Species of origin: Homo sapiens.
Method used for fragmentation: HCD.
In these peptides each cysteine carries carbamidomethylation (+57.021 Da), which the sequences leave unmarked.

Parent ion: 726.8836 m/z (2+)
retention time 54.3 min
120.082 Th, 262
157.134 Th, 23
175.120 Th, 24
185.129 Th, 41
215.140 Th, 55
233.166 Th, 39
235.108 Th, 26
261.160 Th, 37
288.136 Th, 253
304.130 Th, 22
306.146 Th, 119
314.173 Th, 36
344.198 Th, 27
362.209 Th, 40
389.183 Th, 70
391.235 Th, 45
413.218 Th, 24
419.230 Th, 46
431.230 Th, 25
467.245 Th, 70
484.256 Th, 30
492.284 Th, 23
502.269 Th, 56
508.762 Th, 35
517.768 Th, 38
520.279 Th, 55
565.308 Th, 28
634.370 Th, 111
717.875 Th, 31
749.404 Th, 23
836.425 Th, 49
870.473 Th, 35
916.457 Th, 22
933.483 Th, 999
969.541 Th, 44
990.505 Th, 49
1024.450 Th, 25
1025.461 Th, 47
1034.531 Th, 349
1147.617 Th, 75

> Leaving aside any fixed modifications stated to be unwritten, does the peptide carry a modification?
No.

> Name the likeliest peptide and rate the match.
ASFLTPSDLQAFR (confidence 99%)

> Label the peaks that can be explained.
175.120: y1, 634.370: y5, 749.404: y6, 836.425: y7, 933.483: y8, 467.245: y8^2+, 1034.531: y9, 517.768: y9^2+, 1147.617: y10, 306.146: b3, 419.230: b4, 520.279: b5, 916.457: y8-NH3, 508.762: y9-H2O^2+, 565.308: y10-H2O^2+, 288.136: b3-H2O, 502.269: b5-H2O, 391.235: a4, 492.284: a5, 717.875: p-H2O^2+, 215.140: int. LT, 233.166: int. FL-CO, 235.108: int. SF, 261.160: int. FL, 344.198: int. FLT-H2O, 362.209: int. FLT, 120.082: imm F

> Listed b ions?
b3, b4 and b5.

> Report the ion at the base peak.
The ion observed at m/z 933.483 is y8. It represents the last 8 residues (PSDLQAFR), charge 1+.

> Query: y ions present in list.
y1, y5, y6, y7, y8, y9 and y10.

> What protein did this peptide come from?
TOX high mobility group box family member 2 (TOX2, Q96NM4), residues 335 to 347.